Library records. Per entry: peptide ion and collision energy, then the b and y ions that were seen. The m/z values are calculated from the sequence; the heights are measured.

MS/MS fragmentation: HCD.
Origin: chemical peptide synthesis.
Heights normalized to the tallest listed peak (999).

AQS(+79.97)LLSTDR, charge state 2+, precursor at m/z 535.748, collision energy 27
175.119=90 [y1]
200.103=500 [b2]
290.146=40 [y2]
296.158=10 [y5++]
367.101=110 [b3]
391.194=160 [y3]
478.226=999 [y4]
480.185=30 [b4]
500.229=130 [y8++]
591.310=769 [y5]
593.269=50 [b5]
704.394=370 [y6]
871.392=619 [y7]

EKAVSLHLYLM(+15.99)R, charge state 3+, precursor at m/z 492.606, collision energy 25
175.119=40 [y1]
258.145=40 [b2]
322.154=10 [y2]
329.182=40 [b3]
356.197=30 [y5++]
383.216=90 [b7++]
424.726=120 [y6++]
428.250=30 [b4]
435.238=80 [y3]
439.758=30 [b8++]
481.268=80 [y7++]
524.784=320 [y8++]
574.318=230 [y9++]
577.832=190 [b10++]
598.302=250 [y4]
609.837=999 [y10++]
628.366=20 [b6]
673.884=30 [y11++]
711.386=240 [y5]
765.425=20 [b7]
848.445=30 [y6]
1048.561=10 [y8]

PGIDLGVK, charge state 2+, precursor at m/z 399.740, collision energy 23
147.113=190 [y1]
155.081=190 [b2]
246.181=30 [y2]
268.166=80 [b3]
303.203=50 [y3]
383.193=340 [b4]
416.287=390 [y4]
496.277=30 [b5]
531.314=180 [y5]
553.298=80 [b6]
644.398=260 [y6]
652.366=70 [b7]
701.419=999 [y7]

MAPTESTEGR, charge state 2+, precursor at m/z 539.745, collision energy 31
203.085=60 [b2]
232.140=20 [y2]
438.707=999 [y8++]
462.231=20 [y4]
474.225=40 [y9++]
549.263=100 [y5]
678.305=170 [y6]
779.353=170 [y7]
876.406=230 [y8]
947.443=30 [y9]

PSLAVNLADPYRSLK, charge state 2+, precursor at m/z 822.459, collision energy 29
147.113=100 [y1]
185.092=120 [b2]
260.197=20 [y2]
298.176=210 [b3]
369.213=410 [b4]
468.282=150 [b5]
582.325=90 [b6]
673.875=70 [y12++]
692.865=100 [b13++]
695.409=80 [b7]
730.417=100 [y13++]
763.446=999 [y6]
766.446=30 [b8]
773.933=110 [y14++]
878.473=160 [y7]
881.473=290 [b9]
949.510=300 [y8]
1062.594=180 [y9]
1176.637=360 [y10]
1275.706=240 [y11]
1346.743=100 [y12]

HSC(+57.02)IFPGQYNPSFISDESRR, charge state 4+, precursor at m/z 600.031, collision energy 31
175.119=150 [y1]
225.098=110 [b2]
274.151=20 [y4++]
323.144=30 [b5++]
385.129=170 [b3]
398.535=90 [y10+++]
431.723=20 [y7++]
498.213=729 [b4]
505.257=50 [y8++]
545.742=20 [b9++]
547.295=130 [y4]
548.773=70 [y9++]
584.948=220 [y15+++]
597.299=999 [y10++]
645.281=709 [b5]
654.321=529 [y11++]
735.852=649 [y12++]
749.354=20 [y6]
799.356=100 [b7]
799.882=160 [y13++]
828.392=470 [y14++]
868.398=190 [b15++]
876.919=869 [y15++]
927.414=170 [b8]

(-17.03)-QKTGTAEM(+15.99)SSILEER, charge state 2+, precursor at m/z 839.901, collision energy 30
175.119=569 [y1]
240.134=739 [b2]
304.162=819 [y2]
341.182=440 [b3]
398.203=310 [b4]
433.204=549 [y3]
499.251=130 [b5]
546.288=649 [y4]
570.288=140 [b6]
623.803=160 [b12++]
659.372=170 [y5]
699.331=270 [b7]
746.404=460 [y6]
784.385=180 [y14++]
833.436=999 [y7]
846.366=150 [b8]
980.472=679 [y8]
1109.514=679 [y9]
1180.551=649 [y10]
1246.598=220 [b12]
1281.599=180 [y11]
1338.621=260 [y12]
1375.641=340 [b13]

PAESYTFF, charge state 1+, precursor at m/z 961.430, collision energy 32
166.086=20 [y1]
169.097=549 [b2]
298.140=999 [b3]
313.155=140 [y2]
385.172=579 [b4]
414.202=20 [y3]
548.235=170 [b5]
649.283=160 [b6]
796.351=50 [b7]

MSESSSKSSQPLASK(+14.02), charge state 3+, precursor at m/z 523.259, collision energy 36
161.128=120 [y1]
219.080=230 [b2]
248.160=250 [y2]
265.171=130 [y5++]
319.198=290 [y3]
348.122=20 [b3]
432.282=110 [y4]
480.280=100 [y9++]
523.796=130 [y10++]
529.334=999 [y5]
567.312=160 [y11++]
610.828=440 [y12++]
657.393=60 [y6]
675.349=250 [y13++]
718.865=659 [y14++]
744.425=300 [y7]
831.457=789 [y8]
959.552=160 [y9]
1046.584=150 [y10]
1133.616=90 [y11]
1220.648=60 [y12]

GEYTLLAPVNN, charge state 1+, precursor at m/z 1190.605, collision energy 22
247.104=40 [y2]
443.225=999 [y4]
514.262=310 [y5]
564.266=30 [b5]
627.346=100 [y6]
677.350=70 [b6]
740.430=20 [y7]
748.388=340 [b7]
841.478=10 [y8]
845.440=20 [b8]
944.509=50 [b9]
1058.552=70 [b10]

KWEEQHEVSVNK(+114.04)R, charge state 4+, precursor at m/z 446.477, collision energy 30
158.094=10 [b2++]
175.119=310 [y1]
209.132=20 [y2++]
266.154=30 [y3++]
315.182=40 [b2]
315.688=20 [y4++]
359.204=20 [y5++]
385.181=50 [b9+++]
417.257=280 [y2]
418.203=110 [b10+++]
419.696=270 [b6++]
444.224=50 [b3]
484.217=939 [b7++]
531.300=450 [y3]
533.751=619 [b8++]
541.789=40 [y8++]
552.269=30 [y12+++]
573.267=50 [b4]
577.267=999 [b9++]
626.801=40 [b10++]
630.368=50 [y4]
670.339=20 [y10++]
683.823=30 [b11++]
701.325=80 [b5]
717.400=90 [y5]
734.861=40 [y11++]
816.469=30 [y6]
838.384=70 [b6]
945.511=20 [y7]
967.427=30 [b7]

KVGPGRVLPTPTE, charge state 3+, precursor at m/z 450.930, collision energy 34
148.060=839 [y1]
228.171=90 [b2]
249.108=260 [y2]
285.192=20 [b3]
298.187=20 [b6++]
346.161=270 [y3]
347.722=30 [b7++]
382.245=20 [b4]
404.264=390 [b8++]
452.790=220 [b9++]
503.314=999 [b10++]
551.840=60 [b11++]
602.364=60 [b12++]
694.436=40 [b7]
807.520=100 [b8]
904.573=10 [b9]
1005.620=50 [b10]

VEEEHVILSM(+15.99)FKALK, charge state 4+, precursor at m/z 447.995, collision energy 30
147.113=999 [y1]
229.118=538 [b2]
260.197=200 [y2]
303.702=92 [y5++]
312.635=169 [b5++]
331.234=353 [y3]
377.220=230 [y6++]
389.239=108 [y10+++]
420.736=676 [y7++]
434.925=384 [y11+++]
459.329=338 [y4]
477.278=476 [y8++]
477.939=61 [y12+++]
520.953=230 [y13+++]
533.820=400 [y9++]
563.968=338 [y14+++]
583.354=200 [y10++]
606.397=768 [y5]
624.262=845 [b5]
651.884=338 [y11++]
723.331=77 [b6]
753.433=446 [y6]
840.465=860 [y7]
953.549=323 [y8]
1066.633=77 [y9]

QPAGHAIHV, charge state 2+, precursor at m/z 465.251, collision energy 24
118.086=224 [y1]
255.145=999 [y2]
288.666=155 [y5++]
317.177=138 [y6++]
352.696=224 [y7++]
368.229=138 [y3]
401.222=224 [y8++]
406.712=827 [b8++]
439.266=344 [y4]
576.325=190 [y5]
633.347=172 [y6]
704.384=293 [y7]
812.416=207 [b8]